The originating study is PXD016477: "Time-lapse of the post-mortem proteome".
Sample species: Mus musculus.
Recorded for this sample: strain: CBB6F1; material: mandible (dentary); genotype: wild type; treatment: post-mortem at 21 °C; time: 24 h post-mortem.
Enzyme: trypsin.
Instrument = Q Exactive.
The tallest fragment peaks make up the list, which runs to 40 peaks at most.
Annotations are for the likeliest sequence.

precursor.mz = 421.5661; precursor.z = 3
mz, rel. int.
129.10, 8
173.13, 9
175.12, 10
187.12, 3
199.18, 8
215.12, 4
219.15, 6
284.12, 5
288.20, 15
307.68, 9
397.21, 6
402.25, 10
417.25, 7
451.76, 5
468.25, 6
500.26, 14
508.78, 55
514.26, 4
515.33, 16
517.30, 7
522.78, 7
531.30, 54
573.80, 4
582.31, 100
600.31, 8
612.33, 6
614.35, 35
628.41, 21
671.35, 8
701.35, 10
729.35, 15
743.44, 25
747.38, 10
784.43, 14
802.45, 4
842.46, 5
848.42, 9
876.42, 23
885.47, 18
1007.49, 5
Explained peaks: 175.12 = y1 | 219.15 = a2 | 288.20 = y2 | 417.25 = y3 | 451.76 = y7²⁺ | 500.26 = y8-NH3²⁺ | 508.78 = y8²⁺ | 514.26 = y4-H2O | 573.80 = y9-NH3²⁺ | 582.31 = y9²⁺ | 671.35 = y5-NH3 | 784.43 = y6-NH3 | 885.47 = y7-NH3
ID: VFNTLRDELR (confident)
Modified residues: none
Formula: C55H91N17O17
Mass error: -1.1 ppm
Explained intensity: 44%
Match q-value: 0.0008
Observed mass: 1261.676 Da
Cleavage: one end was not made by the enzyme